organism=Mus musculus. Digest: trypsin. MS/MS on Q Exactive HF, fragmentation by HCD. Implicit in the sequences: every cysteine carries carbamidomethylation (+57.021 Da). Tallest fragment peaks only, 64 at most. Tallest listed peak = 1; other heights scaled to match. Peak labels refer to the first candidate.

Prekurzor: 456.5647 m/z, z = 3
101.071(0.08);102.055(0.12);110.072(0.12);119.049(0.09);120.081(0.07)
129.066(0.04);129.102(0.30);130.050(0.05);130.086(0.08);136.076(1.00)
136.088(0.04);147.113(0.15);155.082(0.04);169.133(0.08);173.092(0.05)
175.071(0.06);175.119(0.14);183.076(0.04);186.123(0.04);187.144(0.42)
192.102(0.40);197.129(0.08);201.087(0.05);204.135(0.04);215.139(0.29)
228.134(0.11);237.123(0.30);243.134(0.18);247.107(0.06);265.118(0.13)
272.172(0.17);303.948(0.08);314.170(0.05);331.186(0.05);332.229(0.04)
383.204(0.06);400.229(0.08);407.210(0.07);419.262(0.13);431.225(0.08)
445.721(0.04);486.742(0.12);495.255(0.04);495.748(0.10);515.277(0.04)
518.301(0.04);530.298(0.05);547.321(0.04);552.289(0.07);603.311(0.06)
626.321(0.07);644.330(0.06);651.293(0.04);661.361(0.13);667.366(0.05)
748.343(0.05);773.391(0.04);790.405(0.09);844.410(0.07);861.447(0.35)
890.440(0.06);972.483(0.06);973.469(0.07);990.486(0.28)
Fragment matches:
101.071  imm Q
102.055  imm E
129.102  y1-H2O+
130.086  y1-NH3+
136.076  imm Y
147.113  y1+
173.092  int(EA-CO)
183.076  int(EA-H2O)
186.123  int(GK)
187.144  int(TI-CO)
197.129  int(TI-H2O)
201.087  int(EA)
215.139  int(TI)
237.123  a2+
243.134  int(IE)
247.107  b2-H2O+
265.118  b2+
314.170  int(IEA)
331.186  y6++
332.229  y3+
419.262  y4+
431.225  y8++
486.742  y9-H2O++
495.748  y9++
530.298  y5-NH3+
547.321  y5+
552.289  y10++
644.330  y6-NH3+
661.361  y6+
790.405  y7+
844.410  y8-NH3+
861.447  y8+
972.483  y9-H2O+
973.469  y9-NH3+
990.486  y9+
Putative IDs:
* YTIEAENQSGKK: 98%
Formula: C58H94N16O22; Share of listed intensity explained: 70%; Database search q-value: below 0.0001; Protein: Titin (Ttn, A2ASS6); Neutral mass: 1366.672 Da; Order not fixed by the main ion series: Y1-T2, G10-K11